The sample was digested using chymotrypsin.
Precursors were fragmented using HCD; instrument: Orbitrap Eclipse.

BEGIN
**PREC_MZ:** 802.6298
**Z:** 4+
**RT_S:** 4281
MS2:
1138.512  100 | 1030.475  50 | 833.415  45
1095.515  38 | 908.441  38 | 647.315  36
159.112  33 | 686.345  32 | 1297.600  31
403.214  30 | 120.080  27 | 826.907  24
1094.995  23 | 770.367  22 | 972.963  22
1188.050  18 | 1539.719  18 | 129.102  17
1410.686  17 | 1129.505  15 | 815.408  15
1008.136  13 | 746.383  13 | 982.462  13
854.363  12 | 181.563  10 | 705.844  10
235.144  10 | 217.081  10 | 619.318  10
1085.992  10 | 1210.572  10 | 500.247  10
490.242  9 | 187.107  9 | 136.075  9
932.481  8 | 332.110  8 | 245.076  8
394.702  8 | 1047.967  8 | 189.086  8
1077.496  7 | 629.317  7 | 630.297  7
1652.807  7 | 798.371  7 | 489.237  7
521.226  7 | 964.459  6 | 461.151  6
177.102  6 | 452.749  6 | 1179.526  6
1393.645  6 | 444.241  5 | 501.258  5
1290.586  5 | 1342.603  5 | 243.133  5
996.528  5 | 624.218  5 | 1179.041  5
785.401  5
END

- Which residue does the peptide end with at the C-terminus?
  Tyrosine (Y).

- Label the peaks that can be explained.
  854.363 is y7+, 982.462 is y8+, 1210.572 is y10+, 1297.600 is y11+, 1410.686 is y12+, 705.844 is y12++, 1539.719 is y13+, 770.367 is y13++, 1652.807 is y14+, 826.907 is y14++, 908.441 is y15++, 972.963 is y16++, 1030.475 is y17++, 1094.995 is y18++, 1138.512 is y19++, 1188.050 is y20++, 187.107 is b2+, 444.241 is b4+, 686.345 is b7+, 833.415 is b8+, 932.481 is b9+, 1393.645 is y12-NH3+, 1085.992 is y18-H2O++, 1129.505 is y19-H2O++, 1179.041 is y20-H2O++, 1179.526 is y20-NH3++, 815.408 is b8-H2O+, 159.112 is a2+, 798.371 is p-NH3++++, 189.086 is internal SE-CO, 217.081 is internal SE, 243.133 is internal LE, 245.076 is internal ED, 332.110 is internal SED, 461.151 is internal SEDE, 521.226 is internal DEYL, 120.080 is imm(F), 136.075 is imm(Y)

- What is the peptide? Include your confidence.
  1. SVKEGQGFVSEDEYLEISDIKRDQSGEY | 99%